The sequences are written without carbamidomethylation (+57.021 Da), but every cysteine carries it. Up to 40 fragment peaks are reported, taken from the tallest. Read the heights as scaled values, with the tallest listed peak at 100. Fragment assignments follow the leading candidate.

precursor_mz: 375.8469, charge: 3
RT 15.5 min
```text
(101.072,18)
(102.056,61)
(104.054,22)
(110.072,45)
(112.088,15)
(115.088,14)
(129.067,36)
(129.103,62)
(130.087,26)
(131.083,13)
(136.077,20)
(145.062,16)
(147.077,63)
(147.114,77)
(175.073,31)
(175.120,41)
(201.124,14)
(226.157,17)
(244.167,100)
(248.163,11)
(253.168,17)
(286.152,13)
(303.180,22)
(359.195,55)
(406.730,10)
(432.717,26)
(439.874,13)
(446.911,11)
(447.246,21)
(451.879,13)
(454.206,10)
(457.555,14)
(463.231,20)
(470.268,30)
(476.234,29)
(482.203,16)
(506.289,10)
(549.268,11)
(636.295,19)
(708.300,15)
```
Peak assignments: imm(E) 102.056; imm(H) 110.072; y1-H2O 129.103; y1-NH3 130.087; a2 147.077; y1 147.114; b2 175.073; y2-H2O 226.157; y2 244.167; y8++ 432.717; y4 470.268; y9++ 476.234
Suggested sequence: SSSGAEHPEPK 0.99
Mods: none; Precursor error: +8.0 ppm; Intensity explained: 53%; Protein match: Ras-associated and pleckstrin homology domains-containing protein 1 (RAPH1, Q70E73); Location: 983-993; Species: Homo sapiens; Observed mass: 1124.519 Da

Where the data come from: Derived from Homo sapiens. Proteins were digested with trypsin. These are HCD spectra.